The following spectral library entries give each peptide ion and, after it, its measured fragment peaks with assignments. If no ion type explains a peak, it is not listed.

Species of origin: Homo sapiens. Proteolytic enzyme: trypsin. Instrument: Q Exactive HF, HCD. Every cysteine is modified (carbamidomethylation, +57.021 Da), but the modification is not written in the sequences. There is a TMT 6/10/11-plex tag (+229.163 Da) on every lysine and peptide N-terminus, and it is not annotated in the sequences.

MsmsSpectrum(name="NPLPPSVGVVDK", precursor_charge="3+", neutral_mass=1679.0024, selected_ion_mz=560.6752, peak_mz=[991.577, 835.487, 817.477, 746.461, 689.440, 590.371, 554.350, 526.355, 491.303, 441.266, 438.235, 381.213, 376.276, 344.213, 316.218, 282.145, 264.134, 230.170, 195.113, 185.092, 157.097], ab=[8, 9, 8, 16, 5, 36, 100, 31, 45, 28, 8, 3, 70, 57, 4, 13, 16, 56, 3, 5, 5], ion=["b8", "b6", "b6-18", "y5", "y4", "y3", "b3", "a3", "y2", "b2", "internal PPSVG", "internal PPSV", "y1", "b1", "a1", "internal PPS", "internal PPS-18", "intact tag", "internal PP", "internal PS", "internal VG"])
Conf.: firm

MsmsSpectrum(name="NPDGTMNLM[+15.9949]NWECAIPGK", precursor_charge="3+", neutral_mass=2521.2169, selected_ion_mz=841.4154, peak_mz=[1269.612, 1219.565, 1072.529, 959.446, 874.500, 845.403, 714.472, 714.362, 696.352, 686.370, 643.434, 613.315, 556.293, 530.350, 433.297, 376.276, 344.213, 316.218, 301.129, 273.135, 265.679, 262.086, 232.075, 230.170, 211.144, 204.080, 183.149, 159.092], ab=[3, 4, 10, 24, 3, 11, 3, 15, 4, 3, 7, 4, 14, 100, 13, 25, 18, 4, 3, 4, 3, 5, 4, 37, 10, 3, 14, 16], ion=["b10-64", "b9", "b8", "b7", "y6", "b6", "y5", "b5", "b5-18", "a5", "y4", "b4", "b3", "y3", "y2", "y1", "b1", "a1", "internal NW", "internal NW-28", "y3^2", "internal M[+15.9949]N", "internal CA", "intact tag", "internal IP", "internal CA-28", "internal IP-28", "imm(W)"])
Conf.: firm

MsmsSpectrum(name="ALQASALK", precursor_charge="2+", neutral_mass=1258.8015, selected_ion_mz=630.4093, peak_mz=[959.609, 884.541, 856.547, 846.525, 829.497, 828.514, 771.456, 753.446, 743.461, 718.466, 700.419, 682.409, 672.424, 647.429, 621.896, 613.388, 585.393, 560.397, 542.350, 514.355, 489.360, 414.291, 386.297, 376.276, 313.187, 301.207, 273.212, 242.150, 230.170], ab=[11, 14, 4, 11, 7, 2, 29, 6, 7, 23, 35, 5, 7, 20, 4, 18, 4, 20, 36, 8, 24, 32, 10, 44, 2, 50, 24, 4, 100], ion=["y7", "b7", "a7", "y6", "y6-17", "y6-18", "b6", "b6-18", "a6", "y5", "b5", "b5-18", "a5", "y4", "parent-17^2", "b4", "a4", "y3", "b3", "a3", "y2", "b2", "a2", "y1", "internal LQA", "b1", "a1", "internal LQ", "intact tag"])
Conf.: firm

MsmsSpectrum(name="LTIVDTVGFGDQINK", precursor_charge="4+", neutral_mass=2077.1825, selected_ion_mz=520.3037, peak_mz=[1028.620, 1010.609, 903.510, 872.529, 854.519, 771.481, 731.461, 714.435, 656.455, 603.403, 586.379, 557.386, 539.376, 529.391, 490.319, 473.292, 444.302, 426.291, 416.307, 377.146, 376.276, 343.254, 320.124, 315.259, 301.114, 262.119, 244.093, 230.170, 217.082, 215.103, 205.097, 199.071, 189.087, 177.102, 173.056, 120.081], ab=[6, 4, 6, 15, 22, 51, 5, 7, 32, 24, 7, 72, 11, 15, 100, 19, 58, 9, 4, 5, 60, 33, 6, 10, 7, 6, 6, 71, 4, 7, 14, 8, 4, 28, 9, 60], ion=["b8", "b8-18", "y6", "b6", "b6-18", "b5", "y4", "y4-17", "b4", "y3", "y3-17", "b3", "b3-18", "a3", "y2", "y2-17", "b2", "b2-18", "a2", "internal GFGD", "y1", "b1", "internal FGD", "a1", "internal GDQ", "internal GFG", "internal DQ", "intact tag", "internal DT", "internal VD", "internal GF", "internal DT-18", "internal DT-28", "internal GF-28", "internal GD", "imm(F)"])
Conf.: firm